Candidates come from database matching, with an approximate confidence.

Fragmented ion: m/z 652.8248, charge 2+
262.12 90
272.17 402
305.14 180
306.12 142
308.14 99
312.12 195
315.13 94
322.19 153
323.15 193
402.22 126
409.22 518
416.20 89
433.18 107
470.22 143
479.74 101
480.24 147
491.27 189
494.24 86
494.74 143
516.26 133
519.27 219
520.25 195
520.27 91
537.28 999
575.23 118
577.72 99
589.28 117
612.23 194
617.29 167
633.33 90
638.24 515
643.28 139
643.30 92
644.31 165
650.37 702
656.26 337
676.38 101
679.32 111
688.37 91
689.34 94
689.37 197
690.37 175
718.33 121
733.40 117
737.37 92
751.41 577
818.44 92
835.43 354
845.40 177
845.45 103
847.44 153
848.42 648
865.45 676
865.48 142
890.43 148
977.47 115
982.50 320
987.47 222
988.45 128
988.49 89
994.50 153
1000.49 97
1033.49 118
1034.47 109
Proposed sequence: ANHFFTVTDPR - near certain
PTMs: none
Theoretical neutral mass: 1303.6309 Da
Error: +3.1 ppm
Share of listed intensity explained: 18%
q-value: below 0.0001
Source protein: Sideroflexin-1 (SFXN1, Q9H9B4)
Residues: 25-35
Protein's organism: Homo sapiens
Measured neutral mass: 1303.635 Da
Interpreted peaks:
* 272.17 = y2
* 688.37 = y6
* 835.43 = y7
* 982.50 = y8
* 323.15 = b3
* 470.22 = b4
* 617.29 = b5
* 718.33 = b6
* 1033.49 = b9
* 305.14 = b3-H2O
* 306.12 = b3-NH3
* 644.31 = precursor-NH3^2

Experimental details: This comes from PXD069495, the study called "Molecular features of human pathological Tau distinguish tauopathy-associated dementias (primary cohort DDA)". Origin (species): Homo sapiens. The sample: material: cerebral cortex; clinical group: chronic traumatic encephalopathy; extract: sarkosyl-insoluble fraction. Peptides were generated by digestion with trypsin. Run on timsTOF Pro.